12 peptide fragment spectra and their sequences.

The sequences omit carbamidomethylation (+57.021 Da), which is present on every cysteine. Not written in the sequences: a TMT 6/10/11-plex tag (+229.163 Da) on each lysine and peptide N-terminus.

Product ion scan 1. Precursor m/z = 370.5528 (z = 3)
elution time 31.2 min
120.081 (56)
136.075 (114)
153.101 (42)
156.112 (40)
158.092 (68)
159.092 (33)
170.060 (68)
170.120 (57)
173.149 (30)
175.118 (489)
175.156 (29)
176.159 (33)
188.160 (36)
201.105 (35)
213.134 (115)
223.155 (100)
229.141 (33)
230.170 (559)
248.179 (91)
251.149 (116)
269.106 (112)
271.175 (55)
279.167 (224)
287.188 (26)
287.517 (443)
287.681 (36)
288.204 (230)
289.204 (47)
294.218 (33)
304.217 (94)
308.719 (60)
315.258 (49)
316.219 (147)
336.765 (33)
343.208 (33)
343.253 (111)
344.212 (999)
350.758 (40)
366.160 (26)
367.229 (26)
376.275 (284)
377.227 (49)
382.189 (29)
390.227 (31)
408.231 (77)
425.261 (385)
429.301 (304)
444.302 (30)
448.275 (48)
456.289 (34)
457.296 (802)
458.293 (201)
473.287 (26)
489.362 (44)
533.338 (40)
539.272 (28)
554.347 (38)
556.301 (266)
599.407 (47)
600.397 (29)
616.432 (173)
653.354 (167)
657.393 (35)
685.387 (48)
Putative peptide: NLPMHLR
Estimated confidence: high
Chemical formula: C46[13C]4H85N14[15N]O11S; Precursor mass error: -1.1 ppm; Organism: Homo sapiens; Order not fixed by the main ion series: none
Labelled peaks: 175.118 (y1), 288.204 (y2), 425.261 (y3), 213.134 (y3(2+)), 556.301 (y4), 653.354 (y5), 344.212 (b1), 457.296 (b2), 554.347 (b3), 685.387 (b4), 158.092 (y1-NH3), 271.175 (y2-NH3), 408.231 (y3-NH3), 539.272 (y4-NH3), 316.219 (a1), 429.301 (a2), 657.393 (a4), 223.155 (internal HL-CO), 251.149 (internal HL), 269.106 (internal MH), 366.160 (internal PMH), 382.189 (internal MHL), 230.170 (whole tag)

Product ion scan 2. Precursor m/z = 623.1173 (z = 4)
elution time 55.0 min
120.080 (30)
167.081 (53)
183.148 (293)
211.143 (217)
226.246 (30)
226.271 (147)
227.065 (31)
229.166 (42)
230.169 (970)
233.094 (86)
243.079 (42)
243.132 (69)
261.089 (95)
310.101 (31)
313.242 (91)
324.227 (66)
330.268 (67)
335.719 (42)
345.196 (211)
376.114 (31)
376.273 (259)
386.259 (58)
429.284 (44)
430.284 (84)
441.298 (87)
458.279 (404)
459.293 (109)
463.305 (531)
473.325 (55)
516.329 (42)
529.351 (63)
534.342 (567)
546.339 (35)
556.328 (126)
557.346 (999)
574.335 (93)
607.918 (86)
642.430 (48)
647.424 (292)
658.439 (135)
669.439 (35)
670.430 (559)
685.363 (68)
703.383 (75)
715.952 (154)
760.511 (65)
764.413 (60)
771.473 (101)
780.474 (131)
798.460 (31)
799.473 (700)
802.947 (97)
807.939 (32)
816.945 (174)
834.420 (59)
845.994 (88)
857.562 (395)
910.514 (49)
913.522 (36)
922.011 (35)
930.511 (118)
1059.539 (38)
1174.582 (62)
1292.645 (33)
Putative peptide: DIVIEMEDTKPLLASK
Estimated confidence: high
Chemical formula: C103[13C]12H196N21[15N]3O33S; Precursor mass error: -1.2 ppm; Organism: Homo sapiens; Order not fixed by the main ion series: none
Labelled peaks: 376.273 (y1), 463.305 (y2), 534.342 (y3), 647.424 (y4), 760.511 (y5), 857.562 (y6), 429.284 (y6(2+)), 607.918 (y7(2+)), 658.439 (y8(2+)), 715.952 (y9(2+)), 780.474 (y10(2+)), 845.994 (y11(2+)), 910.514 (y12(2+)), 345.196 (b1), 458.279 (b2), 557.346 (b3), 670.430 (b4), 799.473 (b5), 930.511 (b6), 1174.582 (b8), 816.945 (b10(2+)), 922.011 (b12(2+)), 516.329 (y3-H2O), 771.473 (y10-H2O(2+)), 807.939 (b10-H2O(2+)), 430.284 (a2), 529.351 (a3), 183.148 (internal PL-CO), 211.143 (internal PL), 233.094 (internal EM-CO), 243.079 (internal EM-H2O), 243.132 (internal IE), 261.089 (internal EM), 324.227 (internal PLL), 376.114 (internal MED), 556.328 (internal DTK-H2O), 574.335 (internal DTK), 703.383 (internal EDTK), 230.169 (whole tag)

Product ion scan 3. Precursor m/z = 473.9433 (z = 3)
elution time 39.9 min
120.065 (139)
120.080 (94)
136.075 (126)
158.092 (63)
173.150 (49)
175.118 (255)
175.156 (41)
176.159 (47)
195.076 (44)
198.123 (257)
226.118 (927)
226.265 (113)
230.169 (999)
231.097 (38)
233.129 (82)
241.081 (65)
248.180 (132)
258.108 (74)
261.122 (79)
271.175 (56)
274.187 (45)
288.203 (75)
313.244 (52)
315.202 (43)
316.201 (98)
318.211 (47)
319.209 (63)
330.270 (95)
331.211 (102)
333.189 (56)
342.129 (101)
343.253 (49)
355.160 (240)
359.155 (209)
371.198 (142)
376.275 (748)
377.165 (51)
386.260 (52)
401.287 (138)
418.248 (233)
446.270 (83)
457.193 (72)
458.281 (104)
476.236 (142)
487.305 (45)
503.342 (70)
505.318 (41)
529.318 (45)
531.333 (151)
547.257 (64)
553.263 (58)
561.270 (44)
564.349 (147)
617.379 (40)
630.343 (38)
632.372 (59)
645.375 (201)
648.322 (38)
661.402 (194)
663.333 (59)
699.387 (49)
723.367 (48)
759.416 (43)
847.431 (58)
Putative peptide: TSLNNPYIIR
Estimated confidence: high
Chemical formula: C61[13C]4H107N16[15N]O18; Precursor mass error: -0.3 ppm; Organism: Homo sapiens; Order not fixed by the main ion series: T1-S2
Labelled peaks: 175.118 (y1), 288.203 (y2), 401.287 (y3), 564.349 (y4), 661.402 (y5), 418.248 (b2), 531.333 (b3), 645.375 (b4), 759.416 (b5), 158.092 (y1-NH3), 271.175 (y2-NH3), 503.342 (a3), 617.379 (a4), 136.075 (immonium Y), 230.169 (whole tag)

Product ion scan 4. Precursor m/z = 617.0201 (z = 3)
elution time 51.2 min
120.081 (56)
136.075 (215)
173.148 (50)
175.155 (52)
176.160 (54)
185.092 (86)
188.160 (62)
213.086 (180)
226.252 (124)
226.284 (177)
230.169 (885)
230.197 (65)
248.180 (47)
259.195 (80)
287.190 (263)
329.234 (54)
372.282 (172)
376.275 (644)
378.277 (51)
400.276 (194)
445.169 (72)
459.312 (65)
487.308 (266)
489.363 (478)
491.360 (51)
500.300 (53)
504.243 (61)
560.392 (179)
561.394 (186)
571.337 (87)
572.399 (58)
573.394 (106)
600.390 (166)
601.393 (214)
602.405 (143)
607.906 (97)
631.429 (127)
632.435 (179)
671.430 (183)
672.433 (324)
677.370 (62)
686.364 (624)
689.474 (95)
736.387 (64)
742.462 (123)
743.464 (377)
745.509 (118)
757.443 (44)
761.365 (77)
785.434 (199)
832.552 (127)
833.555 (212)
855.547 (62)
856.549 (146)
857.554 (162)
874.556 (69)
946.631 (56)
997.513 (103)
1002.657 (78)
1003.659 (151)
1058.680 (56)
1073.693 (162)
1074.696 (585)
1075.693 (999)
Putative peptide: VGNADVPDYSLLK
Estimated confidence: high
Chemical formula: C78[13C]8H139N17[15N]2O25; Precursor mass error: -0.8 ppm; Organism: Homo sapiens; Order not fixed by the main ion series: G2-N3, P7-D8, S10-L11
Labelled peaks: 376.275 (y1), 489.363 (y2), 689.474 (y4), 329.234 (b1), 500.300 (b3), 571.337 (b4), 686.364 (b5), 785.434 (b6), 997.513 (b8), 757.443 (a6), 136.075 (immonium Y), 230.169 (whole tag)

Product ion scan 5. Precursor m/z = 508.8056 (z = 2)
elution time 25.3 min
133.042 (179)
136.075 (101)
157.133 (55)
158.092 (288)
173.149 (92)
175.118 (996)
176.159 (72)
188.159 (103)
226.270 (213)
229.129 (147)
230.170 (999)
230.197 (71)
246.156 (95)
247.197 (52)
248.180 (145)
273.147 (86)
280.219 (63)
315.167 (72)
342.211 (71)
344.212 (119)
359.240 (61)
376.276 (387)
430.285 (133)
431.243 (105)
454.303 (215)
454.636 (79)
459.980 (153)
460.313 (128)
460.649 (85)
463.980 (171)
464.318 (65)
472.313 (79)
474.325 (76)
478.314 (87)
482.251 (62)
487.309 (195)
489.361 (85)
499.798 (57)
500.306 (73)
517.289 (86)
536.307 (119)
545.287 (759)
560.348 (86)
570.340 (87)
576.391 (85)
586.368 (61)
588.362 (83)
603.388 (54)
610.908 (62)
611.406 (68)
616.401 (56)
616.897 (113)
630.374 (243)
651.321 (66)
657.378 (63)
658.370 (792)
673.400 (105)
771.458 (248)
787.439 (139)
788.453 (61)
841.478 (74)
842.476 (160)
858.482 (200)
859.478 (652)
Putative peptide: NSNLLAR
Estimated confidence: high
Chemical formula: C40[13C]4H78N13[15N]O13; Precursor mass error: -1.1 ppm; Organism: Homo sapiens; Order not fixed by the main ion series: none
Labelled peaks: 175.118 (y1), 246.156 (y2), 359.240 (y3), 586.368 (y5), 673.400 (y6), 344.212 (b1), 431.243 (b2), 545.287 (b3), 658.370 (b4), 771.458 (b5), 158.092 (y1-NH3), 229.129 (y2-NH3), 342.211 (y3-NH3), 517.289 (a3), 630.374 (a4), 499.798 (prec-H2O(2+)), 315.167 (internal SNL), 230.170 (whole tag)

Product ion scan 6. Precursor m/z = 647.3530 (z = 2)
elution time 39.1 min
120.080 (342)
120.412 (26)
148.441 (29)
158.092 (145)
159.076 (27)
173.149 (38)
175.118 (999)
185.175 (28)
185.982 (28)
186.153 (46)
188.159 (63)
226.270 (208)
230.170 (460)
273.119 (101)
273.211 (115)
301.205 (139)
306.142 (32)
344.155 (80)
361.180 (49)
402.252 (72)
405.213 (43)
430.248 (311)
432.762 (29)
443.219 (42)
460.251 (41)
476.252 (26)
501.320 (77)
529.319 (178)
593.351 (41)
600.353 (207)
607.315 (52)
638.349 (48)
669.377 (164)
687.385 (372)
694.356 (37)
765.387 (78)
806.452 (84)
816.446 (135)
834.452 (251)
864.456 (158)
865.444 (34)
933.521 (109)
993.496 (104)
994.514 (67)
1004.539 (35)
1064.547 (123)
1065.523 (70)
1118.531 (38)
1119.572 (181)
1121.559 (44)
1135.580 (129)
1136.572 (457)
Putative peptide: AEVASFVADR
Estimated confidence: high
Chemical formula: C54[13C]4H93N14[15N]O18; Precursor mass error: -1.0 ppm; Organism: Homo sapiens; Order not fixed by the main ion series: A8-D9
Labelled peaks: 175.118 (y1), 361.180 (y3), 460.251 (y4), 607.315 (y5), 694.356 (y6), 765.387 (y7), 864.456 (y8), 993.496 (y9), 301.205 (b1), 430.248 (b2), 529.319 (b3), 600.353 (b4), 687.385 (b5), 834.452 (b6), 933.521 (b7), 1119.572 (b9), 158.092 (y1-NH3), 273.119 (y2-NH3), 344.155 (y3-NH3), 443.219 (y4-NH3), 669.377 (b5-H2O), 816.446 (b6-H2O), 273.211 (a1), 402.252 (a2), 501.320 (a3), 638.349 (prec-H2O(2+)), 159.076 (internal AS), 306.142 (internal ASF), 405.213 (internal VASF), 120.080 (immonium F), 230.170 (whole tag)

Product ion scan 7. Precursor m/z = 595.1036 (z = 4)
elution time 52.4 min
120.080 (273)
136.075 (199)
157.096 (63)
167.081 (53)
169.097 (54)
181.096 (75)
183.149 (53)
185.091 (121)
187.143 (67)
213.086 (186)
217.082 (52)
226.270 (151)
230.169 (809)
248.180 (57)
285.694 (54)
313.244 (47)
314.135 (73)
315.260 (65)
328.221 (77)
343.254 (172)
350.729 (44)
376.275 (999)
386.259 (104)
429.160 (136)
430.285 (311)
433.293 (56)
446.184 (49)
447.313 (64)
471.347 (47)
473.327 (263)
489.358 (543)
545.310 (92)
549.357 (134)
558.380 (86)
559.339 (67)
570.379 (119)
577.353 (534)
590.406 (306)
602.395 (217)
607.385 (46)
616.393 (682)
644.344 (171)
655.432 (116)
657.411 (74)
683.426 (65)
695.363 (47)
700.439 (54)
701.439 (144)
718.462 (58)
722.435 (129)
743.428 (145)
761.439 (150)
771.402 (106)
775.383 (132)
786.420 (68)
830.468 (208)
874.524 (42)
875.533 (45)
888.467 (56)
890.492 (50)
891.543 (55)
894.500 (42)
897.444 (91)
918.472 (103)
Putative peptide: LSFPSIKPDTDQTLK
Estimated confidence: high
Chemical formula: C100[13C]12H184N21[15N]3O31; Precursor mass error: -0.8 ppm; Organism: Homo sapiens; Order not fixed by the main ion series: P4-S5, P8-D9, T10-D11
Labelled peaks: 376.275 (y1), 489.358 (y2), 590.406 (y3), 718.462 (y4), 343.254 (b1), 430.285 (b2), 577.353 (b3), 761.439 (b5), 874.524 (b6), 616.393 (b7(2+)), 722.435 (b9(2+)), 830.468 (b11(2+)), 894.500 (b12(2+)), 471.347 (y2-H2O), 701.439 (y4-NH3), 350.729 (y4-H2O(2+)), 559.339 (b3-H2O), 743.428 (b5-H2O), 607.385 (b7-H2O(2+)), 315.260 (a1), 549.357 (a3), 157.096 (internal PS-CO), 167.081 (internal PS-H2O), 185.091 (internal PS), 213.086 (internal PD), 217.082 (internal DT), 314.135 (internal PDT), 429.160 (internal PDTD), 446.184 (internal TDQT), 558.380 (internal SIK), 655.432 (internal PSIK), 683.426 (internal IKPD), 120.080 (immonium F), 230.169 (whole tag), 875.533 (b6 13C)

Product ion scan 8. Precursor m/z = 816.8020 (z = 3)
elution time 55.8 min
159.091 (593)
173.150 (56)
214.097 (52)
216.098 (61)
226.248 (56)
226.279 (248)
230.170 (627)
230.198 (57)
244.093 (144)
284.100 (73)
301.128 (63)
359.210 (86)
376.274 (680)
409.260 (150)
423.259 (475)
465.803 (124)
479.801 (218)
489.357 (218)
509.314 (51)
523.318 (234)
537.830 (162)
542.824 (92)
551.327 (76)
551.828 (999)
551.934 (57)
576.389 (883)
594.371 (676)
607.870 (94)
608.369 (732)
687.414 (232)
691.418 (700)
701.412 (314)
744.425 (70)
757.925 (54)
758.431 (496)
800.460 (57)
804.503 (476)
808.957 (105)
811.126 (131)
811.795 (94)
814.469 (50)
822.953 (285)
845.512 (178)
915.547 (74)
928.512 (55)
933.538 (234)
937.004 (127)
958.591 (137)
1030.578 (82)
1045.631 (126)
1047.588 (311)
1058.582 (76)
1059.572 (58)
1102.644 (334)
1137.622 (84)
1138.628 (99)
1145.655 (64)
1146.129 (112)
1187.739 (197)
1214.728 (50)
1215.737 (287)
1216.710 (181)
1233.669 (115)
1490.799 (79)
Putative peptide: EKEISGLWNELDSLK
Estimated confidence: high
Chemical formula: C102[13C]12H185N22[15N]3O33; Precursor mass error: -1.6 ppm; Organism: Homo sapiens; Order not fixed by the main ion series: K2-E3
Labelled peaks: 376.274 (y1), 489.357 (y2), 576.389 (y3), 691.418 (y4), 804.503 (y5), 933.538 (y6), 1047.588 (y7), 1233.669 (y8), 1490.799 (y11), 359.210 (b1), 845.512 (b3), 423.259 (b3(2+)), 958.591 (b4), 479.801 (b4(2+)), 1045.631 (b5), 523.318 (b5(2+)), 1102.644 (b6), 551.828 (b6(2+)), 1215.737 (b7), 608.369 (b7(2+)), 701.412 (b8(2+)), 758.431 (b9(2+)), 822.953 (b10(2+)), 937.004 (b12(2+)), 542.824 (b6-H2O(2+)), 1187.739 (a7), 811.126 (prec-NH3(3+)), 216.098 (internal NE-CO), 244.093 (internal NE), 301.128 (internal WN), 159.091 (immonium W), 230.170 (whole tag)

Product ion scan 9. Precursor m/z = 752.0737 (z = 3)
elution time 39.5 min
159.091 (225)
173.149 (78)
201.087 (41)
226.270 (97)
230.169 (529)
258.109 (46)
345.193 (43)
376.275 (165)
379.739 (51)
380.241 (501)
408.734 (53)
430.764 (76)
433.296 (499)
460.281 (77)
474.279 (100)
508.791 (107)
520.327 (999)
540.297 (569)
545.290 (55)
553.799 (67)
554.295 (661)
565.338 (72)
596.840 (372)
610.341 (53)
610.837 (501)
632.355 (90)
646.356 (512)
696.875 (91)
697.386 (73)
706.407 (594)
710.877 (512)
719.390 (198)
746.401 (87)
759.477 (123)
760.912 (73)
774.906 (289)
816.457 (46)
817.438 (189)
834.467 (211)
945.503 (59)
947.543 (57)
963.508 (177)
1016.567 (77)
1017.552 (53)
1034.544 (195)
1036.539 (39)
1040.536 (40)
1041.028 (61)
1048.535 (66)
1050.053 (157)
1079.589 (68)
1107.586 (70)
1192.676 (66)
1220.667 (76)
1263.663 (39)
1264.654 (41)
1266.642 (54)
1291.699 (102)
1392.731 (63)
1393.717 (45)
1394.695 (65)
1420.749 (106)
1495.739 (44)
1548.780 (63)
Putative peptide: GKDTSCLAEQWSGK
Estimated confidence: high
Chemical formula: C89[13C]12H163N22[15N]3O30S; Precursor mass error: -1.7 ppm; Organism: Homo sapiens; Order not fixed by the main ion series: G1-D3
Labelled peaks: 376.275 (y1), 433.296 (y2), 520.327 (y3), 706.407 (y4), 834.467 (y5), 963.508 (y6), 1034.544 (y7), 1394.695 (y10), 1495.739 (y11), 759.477 (b3), 380.241 (b3(2+)), 430.764 (b4(2+)), 474.279 (b5(2+)), 1107.586 (b6), 554.295 (b6(2+)), 1220.667 (b7), 610.837 (b7(2+)), 1291.699 (b8), 646.356 (b8(2+)), 1420.749 (b9), 710.877 (b9(2+)), 774.906 (b10(2+)), 345.193 (y4-NH3(2+)), 816.457 (y5-H2O), 817.438 (y5-NH3), 408.734 (y5-H2O(2+)), 945.503 (y6-H2O), 545.290 (b6-H2O(2+)), 1079.589 (a6), 1192.676 (a7), 746.401 (prec-NH3(3+)), 201.087 (internal AE), 258.109 (internal EQ), 159.091 (immonium W), 230.169 (whole tag)

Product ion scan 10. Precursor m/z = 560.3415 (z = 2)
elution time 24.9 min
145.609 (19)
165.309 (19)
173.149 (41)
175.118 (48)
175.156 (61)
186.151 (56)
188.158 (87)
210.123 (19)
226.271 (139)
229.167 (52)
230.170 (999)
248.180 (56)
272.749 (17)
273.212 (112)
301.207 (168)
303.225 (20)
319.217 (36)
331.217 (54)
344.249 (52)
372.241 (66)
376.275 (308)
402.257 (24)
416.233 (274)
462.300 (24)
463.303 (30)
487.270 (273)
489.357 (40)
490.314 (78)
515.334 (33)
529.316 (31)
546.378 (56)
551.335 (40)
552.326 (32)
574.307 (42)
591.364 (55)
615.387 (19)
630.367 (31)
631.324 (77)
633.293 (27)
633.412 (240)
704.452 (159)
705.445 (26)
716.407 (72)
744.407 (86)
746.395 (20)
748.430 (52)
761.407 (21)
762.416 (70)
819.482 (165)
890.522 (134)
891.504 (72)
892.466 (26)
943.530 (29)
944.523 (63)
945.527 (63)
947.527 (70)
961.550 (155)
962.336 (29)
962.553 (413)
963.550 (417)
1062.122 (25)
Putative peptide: AADSGLK
Estimated confidence: high
Chemical formula: C43[13C]8H88N10[15N]2O15; Precursor mass error: -1.5 ppm; Organism: Homo sapiens; Order not fixed by the main ion series: none
Labelled peaks: 376.275 (y1), 489.357 (y2), 546.378 (y3), 633.412 (y4), 748.430 (y5), 819.482 (y6), 301.207 (b1), 372.241 (b2), 487.270 (b3), 574.307 (b4), 631.324 (b5), 744.407 (b6), 273.212 (a1), 344.249 (a2), 716.407 (a6), 551.335 (prec-H2O(2+)), 230.170 (whole tag)

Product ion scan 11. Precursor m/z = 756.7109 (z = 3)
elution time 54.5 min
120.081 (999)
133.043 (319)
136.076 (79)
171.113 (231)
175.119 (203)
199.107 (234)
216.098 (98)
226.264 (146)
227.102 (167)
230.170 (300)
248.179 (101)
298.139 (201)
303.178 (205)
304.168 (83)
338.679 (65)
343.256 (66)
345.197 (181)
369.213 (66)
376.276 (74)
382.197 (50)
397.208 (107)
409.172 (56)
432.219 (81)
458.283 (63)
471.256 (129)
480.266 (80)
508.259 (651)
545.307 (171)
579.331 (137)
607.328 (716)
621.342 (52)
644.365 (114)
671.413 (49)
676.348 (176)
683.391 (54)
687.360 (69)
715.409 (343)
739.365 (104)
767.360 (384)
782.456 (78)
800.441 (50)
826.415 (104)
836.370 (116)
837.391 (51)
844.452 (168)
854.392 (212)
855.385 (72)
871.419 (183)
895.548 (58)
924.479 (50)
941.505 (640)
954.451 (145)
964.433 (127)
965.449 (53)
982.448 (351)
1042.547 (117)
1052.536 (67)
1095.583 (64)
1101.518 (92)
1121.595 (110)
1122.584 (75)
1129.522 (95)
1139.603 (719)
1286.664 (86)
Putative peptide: DYVCSQFPTPEAVLEGAR
Estimated confidence: high
Chemical formula: C97[13C]4H155N24[15N]O32S; Precursor mass error: +0.6 ppm; Organism: Homo sapiens; Order not fixed by the main ion series: G16-A17
Labelled peaks: 175.119 (y1), 303.178 (y3), 432.219 (y4), 545.307 (y5), 644.365 (y6), 715.409 (y7), 844.452 (y8), 941.505 (y9), 471.256 (y9(2+)), 1042.547 (y10), 1139.603 (y11), 1286.664 (y12), 345.197 (b1), 508.259 (b2), 607.328 (b3), 767.360 (b4), 854.392 (b5), 982.448 (b6), 1129.522 (b7), 924.479 (y9-NH3), 1121.595 (y11-H2O), 1122.584 (y11-NH3), 964.433 (b6-H2O), 480.266 (a2), 579.331 (a3), 739.365 (a4), 954.451 (a6), 1101.518 (a7), 171.113 (internal AV), 199.107 (internal PT), 216.098 (internal SQ), 227.102 (internal PE), 298.139 (internal PEA), 397.208 (internal PEAV), 120.081 (immonium F), 133.043 (immonium C(cam)), 136.076 (immonium Y), 230.170 (whole tag)

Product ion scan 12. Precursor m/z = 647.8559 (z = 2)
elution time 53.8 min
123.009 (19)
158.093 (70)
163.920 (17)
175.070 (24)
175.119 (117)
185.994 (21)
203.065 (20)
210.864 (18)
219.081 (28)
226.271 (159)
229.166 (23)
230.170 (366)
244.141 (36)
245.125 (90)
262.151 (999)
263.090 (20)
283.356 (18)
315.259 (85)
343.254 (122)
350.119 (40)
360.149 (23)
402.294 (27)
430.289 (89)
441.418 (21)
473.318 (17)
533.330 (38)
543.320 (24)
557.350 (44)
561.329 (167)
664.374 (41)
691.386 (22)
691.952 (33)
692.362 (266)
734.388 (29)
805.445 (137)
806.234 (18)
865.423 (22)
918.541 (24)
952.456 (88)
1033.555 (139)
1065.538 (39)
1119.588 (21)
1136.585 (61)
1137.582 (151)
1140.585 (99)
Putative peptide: LSMMLLDSR
Estimated confidence: high
Chemical formula: C52[13C]4H100N13[15N]O16S2; Precursor mass error: -1.2 ppm; Organism: Homo sapiens; Order not fixed by the main ion series: none
Labelled peaks: 175.119 (y1), 262.151 (y2), 734.388 (y6), 865.423 (y7), 952.456 (y8), 343.254 (b1), 430.289 (b2), 561.329 (b3), 692.362 (b4), 805.445 (b5), 918.541 (b6), 1033.555 (b7), 158.093 (y1-NH3), 244.141 (y2-H2O), 245.125 (y2-NH3), 360.149 (y3-NH3), 543.320 (b3-H2O), 315.259 (a1), 402.294 (a2), 533.330 (a3), 664.374 (a4), 175.070 (internal DS-CO), 203.065 (internal DS), 219.081 (internal SM), 263.090 (internal MM), 350.119 (internal SMM), 230.170 (whole tag)

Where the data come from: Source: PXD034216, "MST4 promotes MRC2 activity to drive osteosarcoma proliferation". The biological source of the sample is Homo sapiens. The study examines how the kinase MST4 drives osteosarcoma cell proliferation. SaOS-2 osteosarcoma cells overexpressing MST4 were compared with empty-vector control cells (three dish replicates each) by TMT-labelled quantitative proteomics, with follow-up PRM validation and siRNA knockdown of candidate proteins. Conditions of this sample: strain: SaOS-2; material: osteosarcoma cells; tmt mix: MST4 overexpression and empty vector control, three replicates each. Proteolysis was carried out with trypsin. Fragmentation: HCD; instrument: Orbitrap Fusion.